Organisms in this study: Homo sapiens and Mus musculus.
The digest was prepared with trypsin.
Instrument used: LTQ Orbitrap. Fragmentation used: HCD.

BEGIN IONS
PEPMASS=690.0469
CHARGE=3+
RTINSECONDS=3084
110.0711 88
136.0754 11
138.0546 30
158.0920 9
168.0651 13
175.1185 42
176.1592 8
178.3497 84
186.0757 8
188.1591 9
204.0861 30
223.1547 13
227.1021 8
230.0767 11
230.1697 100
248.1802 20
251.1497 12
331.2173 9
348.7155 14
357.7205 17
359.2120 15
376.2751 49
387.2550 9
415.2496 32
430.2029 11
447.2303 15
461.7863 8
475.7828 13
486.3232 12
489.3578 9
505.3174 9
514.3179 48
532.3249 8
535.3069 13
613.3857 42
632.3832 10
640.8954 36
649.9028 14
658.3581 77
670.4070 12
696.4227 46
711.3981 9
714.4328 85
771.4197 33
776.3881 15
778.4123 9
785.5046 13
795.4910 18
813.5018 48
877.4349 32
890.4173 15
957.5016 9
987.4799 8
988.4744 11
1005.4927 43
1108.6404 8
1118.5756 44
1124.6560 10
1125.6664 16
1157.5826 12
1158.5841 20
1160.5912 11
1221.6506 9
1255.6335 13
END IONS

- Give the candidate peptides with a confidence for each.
  (tmt)-GQVVTVHLQTSLENGTR (confident)

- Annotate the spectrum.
  175.1185	y1
447.2303	y4
776.3881	y7
877.4349	y8
1005.4927	y9
1118.5756	y10
1255.6335	y11
415.2496	b2
514.3179	b3
613.3857	b4
714.4328	b5
813.5018	b6
475.7828	b7^2
532.3249	b8^2
158.0920	y1-NH3
430.2029	y4-NH3
987.4799	y9-H2O
988.4744	y9-NH3
696.4227	b5-H2O
795.4910	b6-H2O
387.2550	a2
486.3232	a3
785.5046	a6
223.1547	int(HL-CO)
251.1497	int(HL)
110.0711	immonium H
230.1697	whole tag

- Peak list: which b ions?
  b2, b3, b4, b5, b6, b7 and b8.

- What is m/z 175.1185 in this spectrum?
  The annotation at m/z 175.1185 is y1, which stands for the last residue (R), charge 1+.